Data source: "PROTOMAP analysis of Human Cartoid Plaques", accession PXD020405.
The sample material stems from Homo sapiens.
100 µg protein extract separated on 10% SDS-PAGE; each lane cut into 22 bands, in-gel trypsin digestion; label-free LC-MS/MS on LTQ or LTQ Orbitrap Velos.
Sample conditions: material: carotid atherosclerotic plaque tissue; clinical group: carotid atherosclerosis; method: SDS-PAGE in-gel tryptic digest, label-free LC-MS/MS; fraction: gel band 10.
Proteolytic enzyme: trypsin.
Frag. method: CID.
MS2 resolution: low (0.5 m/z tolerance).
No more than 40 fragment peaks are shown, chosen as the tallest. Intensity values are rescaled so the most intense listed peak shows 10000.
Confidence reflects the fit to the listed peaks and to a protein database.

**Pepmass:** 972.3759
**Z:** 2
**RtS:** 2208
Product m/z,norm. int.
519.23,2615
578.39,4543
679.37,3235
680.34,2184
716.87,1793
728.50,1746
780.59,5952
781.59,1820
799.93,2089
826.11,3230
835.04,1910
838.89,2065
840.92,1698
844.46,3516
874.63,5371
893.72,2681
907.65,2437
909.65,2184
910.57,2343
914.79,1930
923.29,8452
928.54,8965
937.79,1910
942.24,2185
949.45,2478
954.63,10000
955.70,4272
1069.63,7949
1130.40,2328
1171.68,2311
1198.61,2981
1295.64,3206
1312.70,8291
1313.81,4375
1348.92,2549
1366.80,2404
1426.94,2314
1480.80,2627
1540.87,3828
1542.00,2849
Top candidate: TC[Propionamide]QDINEC[Carbamidomethyl]ETTNEC[Carbamidomethyl]R, probability 0.40 / other, probability 0.60
Explained peaks: b4 519.23, y4 578.39, y5 679.37, b6-H2O 728.50, y6 780.59, y6 13C 781.59, y13++ 835.04, y7 909.65, y8 1069.63, y9 1198.61, y10-NH3 1295.64, y10 1312.70, y10 13C 1313.81, b11 1366.80, b12 1480.80, y12 1540.87, y12 13C 1542.00